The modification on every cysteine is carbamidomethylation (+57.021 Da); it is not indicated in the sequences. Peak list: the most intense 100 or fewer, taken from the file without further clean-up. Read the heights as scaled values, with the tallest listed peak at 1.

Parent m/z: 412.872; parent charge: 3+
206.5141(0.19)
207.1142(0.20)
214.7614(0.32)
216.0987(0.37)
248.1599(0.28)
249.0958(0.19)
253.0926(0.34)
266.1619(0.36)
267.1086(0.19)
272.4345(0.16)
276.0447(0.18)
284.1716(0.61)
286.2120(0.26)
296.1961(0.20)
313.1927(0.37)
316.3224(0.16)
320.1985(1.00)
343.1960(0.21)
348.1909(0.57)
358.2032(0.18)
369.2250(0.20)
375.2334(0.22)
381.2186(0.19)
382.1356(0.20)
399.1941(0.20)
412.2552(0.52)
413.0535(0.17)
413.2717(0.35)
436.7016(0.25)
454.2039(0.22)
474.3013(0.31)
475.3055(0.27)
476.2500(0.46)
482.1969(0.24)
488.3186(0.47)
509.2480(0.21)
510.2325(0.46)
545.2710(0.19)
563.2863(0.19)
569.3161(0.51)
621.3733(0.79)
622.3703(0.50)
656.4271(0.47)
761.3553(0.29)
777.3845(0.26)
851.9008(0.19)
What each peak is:
- y2 +HK, 284.1716
- y3 +D, 399.1941
- y6 +SFQ, 761.3553
- b2 +K[Lactyl]F, 348.1909
- b3 +Q, 476.2500
- b4 +S, 563.2863
- y2-18, 266.1619
- y4-18, 509.2480
- y4-17, 510.2325
- y7-17^2+, 436.7016
- b4-18, 545.2710
- a2, 320.1985
Call: K[Lactyl]FQSFQDHK, very likely, 90%
Calculated mass: 1235.5935 Da
Share of listed intensity explained: 33%
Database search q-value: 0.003
Protein match: Protein FRG1 (FRG1, Q14331)
Protein positions: 212-220

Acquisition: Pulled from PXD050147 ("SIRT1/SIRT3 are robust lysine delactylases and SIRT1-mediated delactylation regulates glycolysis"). The sample originates from Homo sapiens. Recorded for this sample: strain: HepG2; material: cells; health: hepatoblastoma; genotype: SIRT1 knockout; extract: lysine lactylation peptide enrichment (pan anti-Kla). The peptides come from proteins digested with trypsin. Precursors were fragmented using HCD; instrument: Q Exactive HF.